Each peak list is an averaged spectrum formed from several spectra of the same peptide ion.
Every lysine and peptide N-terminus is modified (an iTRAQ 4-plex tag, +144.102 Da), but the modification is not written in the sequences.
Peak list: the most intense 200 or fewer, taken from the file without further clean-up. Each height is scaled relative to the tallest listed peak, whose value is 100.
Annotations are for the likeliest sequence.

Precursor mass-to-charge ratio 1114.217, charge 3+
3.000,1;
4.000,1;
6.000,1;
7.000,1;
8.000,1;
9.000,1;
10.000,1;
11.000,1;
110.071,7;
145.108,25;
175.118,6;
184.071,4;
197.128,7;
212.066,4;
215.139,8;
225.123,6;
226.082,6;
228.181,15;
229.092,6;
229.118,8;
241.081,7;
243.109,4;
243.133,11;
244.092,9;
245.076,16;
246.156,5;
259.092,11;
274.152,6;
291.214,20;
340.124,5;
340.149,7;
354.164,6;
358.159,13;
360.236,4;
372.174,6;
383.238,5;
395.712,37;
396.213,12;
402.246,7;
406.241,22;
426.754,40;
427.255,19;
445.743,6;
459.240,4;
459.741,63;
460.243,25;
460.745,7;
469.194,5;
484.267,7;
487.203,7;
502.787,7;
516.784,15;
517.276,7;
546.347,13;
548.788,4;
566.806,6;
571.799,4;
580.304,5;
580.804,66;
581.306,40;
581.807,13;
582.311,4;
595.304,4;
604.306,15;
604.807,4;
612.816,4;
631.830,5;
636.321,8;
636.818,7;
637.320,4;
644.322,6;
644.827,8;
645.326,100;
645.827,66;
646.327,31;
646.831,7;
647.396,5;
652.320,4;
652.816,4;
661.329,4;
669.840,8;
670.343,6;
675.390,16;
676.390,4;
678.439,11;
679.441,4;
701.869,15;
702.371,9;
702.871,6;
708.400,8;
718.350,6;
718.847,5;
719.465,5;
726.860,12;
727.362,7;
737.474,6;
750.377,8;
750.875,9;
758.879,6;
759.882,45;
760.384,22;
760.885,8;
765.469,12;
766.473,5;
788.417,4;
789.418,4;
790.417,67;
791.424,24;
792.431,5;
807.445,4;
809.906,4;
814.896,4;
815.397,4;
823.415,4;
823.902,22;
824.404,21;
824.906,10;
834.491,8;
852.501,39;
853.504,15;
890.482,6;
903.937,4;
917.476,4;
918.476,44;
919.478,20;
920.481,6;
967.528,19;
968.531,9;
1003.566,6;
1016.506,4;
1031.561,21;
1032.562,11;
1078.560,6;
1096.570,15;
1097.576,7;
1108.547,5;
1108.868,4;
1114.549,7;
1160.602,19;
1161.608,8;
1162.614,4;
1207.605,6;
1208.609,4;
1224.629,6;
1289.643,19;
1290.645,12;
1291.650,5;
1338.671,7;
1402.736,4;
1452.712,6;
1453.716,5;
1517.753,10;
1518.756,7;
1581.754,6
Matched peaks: 406.241 y(2), 678.439 y(3), 765.469 y(4), 383.238 y(4)++, 852.501 y(5), 426.754 y(5)++, 967.528 y(6), 484.267 y(6)++, 1096.570 y(7), 548.788 y(7)++, 1224.629 y(8), 612.816 y(8)++, 1338.671 y(9), 669.840 y(9)++, 1452.712 y(10), 726.860 y(10)++, 1581.754 y(11), 274.152 b(1), 546.347 b(2), 675.390 b(3), 790.417 b(4), 395.712 b(4)++, 918.476 b(5), 459.741 b(5)++, 1031.561 b(6), 1160.602 b(7), 580.804 b(7)++, 1289.643 b(8), 645.326 b(8)++, 1402.736 b(9), 701.869 b(9)++, 1517.753 b(10), 823.902 b(11)++, 834.491 y(5)-H2O, 1078.560 y(7)-H2O, 1207.605 y(8)-NH3, 604.306 y(8)-NH3++, 661.329 y(9)-NH3++, 718.350 y(10)-NH3++, 903.937 y(13)-NH3++, 571.799 b(7)-H2O++, 636.321 b(8)-H2O++, 750.377 b(10)-H2O++, 750.875 b(10)-NH3++, 814.896 b(11)-H2O++, 246.156 a(1), 647.396 a(3), 890.482 a(5), 1003.566 a(6), 1108.547 prec-NH3+++, 215.139 IE-CO internal, 225.123 IE-H2O internal, 229.092 NN internal, 229.118 ID internal, 241.081 EE-H2O internal, 243.109 NQ internal, 243.133 IE internal, 244.092 DQ internal, 245.076 ED internal, 259.092 EE internal, 340.149 EID-H2O internal, 354.164 IEE-H2O internal, 358.159 EID internal, 360.236 SK internal, 372.174 IEE internal, 402.246 KE internal, 487.203 EEID internal, 517.276 KED internal, 719.465 SSKK internal, 145.108 cleaved tag, 396.213 b(4)++ iso1, 427.255 y(5)++ iso1, 460.243 b(5)++ iso1, 460.745 b(5)++ iso2, 581.306 b(7)++ iso1, 581.807 b(7)++ iso2, 582.311 b(7)++ iso3, 604.807 y(8)-NH3++ iso1, 636.818 b(8)-H2O++ iso1, 637.320 b(8)-H2O++ iso2, 645.827 b(8)++ iso1, 646.327 b(8)++ iso2, 646.831 b(8)++ iso3, 670.343 y(9)++ iso1, 676.390 b(3) iso1, 679.441 y(3) iso1, 702.371 b(9)++ iso1, 702.871 b(9)++ iso2, 718.847 y(10)-NH3++ iso1, 727.362 y(10)++ iso1, 766.473 y(4) iso1, 791.424 b(4) iso1, 792.431 b(4) iso2, 815.397 b(11)-H2O++ iso1, 824.404 b(11)++ iso1, 824.906 b(11)++ iso2, 853.504 y(5) iso1, 919.478 b(5) iso1, 920.481 b(5) iso2, 968.531 y(6) iso1, 1032.562 b(6) iso1, 1097.576 y(7) iso1, 1108.868 prec-NH3+++ iso1, 1161.608 b(7) iso1, 1162.614 b(7) iso2, 1208.609 y(8)-NH3 iso1, 1290.645 b(8) iso1, 1291.650 b(8) iso2, 1453.716 y(10) iso1, 1518.756 b(10) iso1
First choice: EKEDQIEEIDELENNQEDSSKKD
Confidence: very strong, 99%
Explained intensity: 84%; Bonds covered: 21 of 22

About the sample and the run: The sample derives from Plasmodium falciparum. Precursor fragmentation: HCD.